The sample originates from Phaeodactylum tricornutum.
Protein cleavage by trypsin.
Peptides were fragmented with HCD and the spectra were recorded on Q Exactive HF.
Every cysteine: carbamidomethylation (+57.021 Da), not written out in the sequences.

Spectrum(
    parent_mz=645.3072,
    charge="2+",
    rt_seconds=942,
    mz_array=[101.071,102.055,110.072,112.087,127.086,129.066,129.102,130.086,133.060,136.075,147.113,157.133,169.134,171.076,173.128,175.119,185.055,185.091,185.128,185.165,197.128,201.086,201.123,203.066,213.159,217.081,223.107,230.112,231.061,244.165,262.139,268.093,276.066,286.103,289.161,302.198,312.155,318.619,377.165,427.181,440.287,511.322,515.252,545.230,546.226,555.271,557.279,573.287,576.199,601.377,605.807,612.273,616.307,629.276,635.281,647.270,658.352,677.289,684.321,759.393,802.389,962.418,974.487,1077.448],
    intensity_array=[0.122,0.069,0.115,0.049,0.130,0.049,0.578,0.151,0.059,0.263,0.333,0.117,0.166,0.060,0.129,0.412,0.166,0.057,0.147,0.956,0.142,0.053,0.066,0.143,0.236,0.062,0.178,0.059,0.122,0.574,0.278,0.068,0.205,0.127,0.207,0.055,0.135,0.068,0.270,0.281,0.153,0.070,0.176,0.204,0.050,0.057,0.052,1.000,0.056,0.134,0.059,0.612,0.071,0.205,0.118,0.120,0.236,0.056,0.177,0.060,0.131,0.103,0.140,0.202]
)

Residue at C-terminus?
Lysine, K.

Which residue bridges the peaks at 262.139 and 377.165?
The step is 115.026; aspartate (D) has residue mass 115.027 and matches it.

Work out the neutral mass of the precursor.
1288.600 Da, the result of (m/z minus 1.00728) times 2.

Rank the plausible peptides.
  VIDCTQPVDDK: very high, 99%

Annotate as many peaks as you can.
y1: 147.113
y2: 262.139
y3: 377.165
y5: 573.287
y7: 802.389
y8: 962.418
y9: 1077.448
b2: 213.159
y1-H2O: 129.102
y1-NH3: 130.086
y5-H2O: 555.271
y6-NH3: 684.321
a2: 185.165
internal-PVD: 312.155
internal-PVDD: 427.181
Q immonium: 101.071

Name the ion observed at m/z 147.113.
The peak at m/z 147.113 comes from y1, that is, the last residue (K), charge 1+.

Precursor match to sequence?
Expected m/z 645.3057; deviation +2.3 ppm.

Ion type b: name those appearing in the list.
b2.